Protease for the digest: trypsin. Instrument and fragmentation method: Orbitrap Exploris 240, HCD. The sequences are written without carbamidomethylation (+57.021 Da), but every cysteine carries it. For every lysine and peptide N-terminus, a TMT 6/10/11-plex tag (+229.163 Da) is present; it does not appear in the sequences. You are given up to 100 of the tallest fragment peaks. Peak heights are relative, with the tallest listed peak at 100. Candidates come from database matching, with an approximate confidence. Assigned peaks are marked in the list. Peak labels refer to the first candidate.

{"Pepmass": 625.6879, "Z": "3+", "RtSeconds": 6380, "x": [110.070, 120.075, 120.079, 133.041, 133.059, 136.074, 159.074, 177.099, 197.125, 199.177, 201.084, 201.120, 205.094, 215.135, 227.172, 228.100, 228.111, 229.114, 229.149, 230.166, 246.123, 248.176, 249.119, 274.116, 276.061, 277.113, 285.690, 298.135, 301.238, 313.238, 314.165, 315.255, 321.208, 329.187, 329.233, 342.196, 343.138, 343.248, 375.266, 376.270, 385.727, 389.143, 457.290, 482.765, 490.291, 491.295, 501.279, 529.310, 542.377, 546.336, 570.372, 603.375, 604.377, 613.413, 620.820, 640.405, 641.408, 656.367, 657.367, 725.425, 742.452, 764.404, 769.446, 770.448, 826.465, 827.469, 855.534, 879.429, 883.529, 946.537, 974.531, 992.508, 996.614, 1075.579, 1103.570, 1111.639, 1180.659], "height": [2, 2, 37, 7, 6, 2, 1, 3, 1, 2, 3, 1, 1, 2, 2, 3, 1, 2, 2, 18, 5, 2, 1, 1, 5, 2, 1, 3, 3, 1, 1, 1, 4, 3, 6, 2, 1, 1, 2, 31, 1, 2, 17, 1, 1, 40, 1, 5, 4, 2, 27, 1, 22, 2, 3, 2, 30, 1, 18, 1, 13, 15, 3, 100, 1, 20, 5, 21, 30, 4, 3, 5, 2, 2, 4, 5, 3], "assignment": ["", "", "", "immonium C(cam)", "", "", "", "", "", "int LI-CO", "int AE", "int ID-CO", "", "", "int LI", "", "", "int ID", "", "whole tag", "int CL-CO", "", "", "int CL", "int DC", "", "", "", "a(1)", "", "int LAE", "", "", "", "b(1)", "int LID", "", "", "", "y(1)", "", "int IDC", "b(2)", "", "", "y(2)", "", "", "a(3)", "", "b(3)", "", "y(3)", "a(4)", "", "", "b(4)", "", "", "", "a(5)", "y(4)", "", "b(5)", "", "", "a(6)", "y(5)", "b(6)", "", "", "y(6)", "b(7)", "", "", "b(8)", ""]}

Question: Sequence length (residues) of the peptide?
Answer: A total of 12 residues.

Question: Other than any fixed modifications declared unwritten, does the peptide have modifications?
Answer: No, none.

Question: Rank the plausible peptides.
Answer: VQLAELIDCLDK
Reliability: 99%

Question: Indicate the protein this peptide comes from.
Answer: Bromodomain PHD finger transcription factor (Bptf, A2A654), residues 510 to 521.